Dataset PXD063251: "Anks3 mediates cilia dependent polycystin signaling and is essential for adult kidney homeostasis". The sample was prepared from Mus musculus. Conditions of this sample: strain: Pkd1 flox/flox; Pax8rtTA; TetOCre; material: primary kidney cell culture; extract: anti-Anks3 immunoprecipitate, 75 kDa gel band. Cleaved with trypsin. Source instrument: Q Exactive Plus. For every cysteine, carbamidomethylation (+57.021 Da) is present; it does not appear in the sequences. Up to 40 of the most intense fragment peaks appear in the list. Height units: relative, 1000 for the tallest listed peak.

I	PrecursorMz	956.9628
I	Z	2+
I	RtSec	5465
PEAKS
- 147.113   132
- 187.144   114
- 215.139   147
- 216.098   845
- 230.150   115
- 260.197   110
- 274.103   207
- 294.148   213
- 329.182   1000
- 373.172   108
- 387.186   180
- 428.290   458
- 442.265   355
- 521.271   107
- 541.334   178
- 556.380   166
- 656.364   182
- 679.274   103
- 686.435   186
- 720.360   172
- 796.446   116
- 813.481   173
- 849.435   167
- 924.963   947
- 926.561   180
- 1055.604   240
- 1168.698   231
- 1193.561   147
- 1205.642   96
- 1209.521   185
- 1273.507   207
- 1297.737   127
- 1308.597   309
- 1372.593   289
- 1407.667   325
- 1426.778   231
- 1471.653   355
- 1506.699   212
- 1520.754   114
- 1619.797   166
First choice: SQLIVVEEGSEPSELM(+15.99)K plus a sodium ion in place of a proton (+21.982 Da), site not determined (90%)
From protein: Scinderin (Scin, Q60604)
Residues: 206-222
Species: Mus musculus
Matched peaks: y1 at 147.113 | y2 at 294.148 | y6 at 720.360 | y11 at 1273.507 | y12 at 1372.593 | y13 at 1471.653 | b2 at 216.098 | b3 at 329.182 | b4 at 442.265 | b5 at 541.334 | b11 at 1193.561 | b14 at 1506.699 | b15 at 1619.797 | y2-CH4SO at 230.150 | y6-CH4SO at 656.364 | y11-CH4SO at 1209.521 | y12-CH4SO at 1308.597 | y13-CH4SO at 1407.667 | y14-CH4SO at 1520.754 | parent-CH4SO²⁺ at 924.963 | EGS internal at 274.103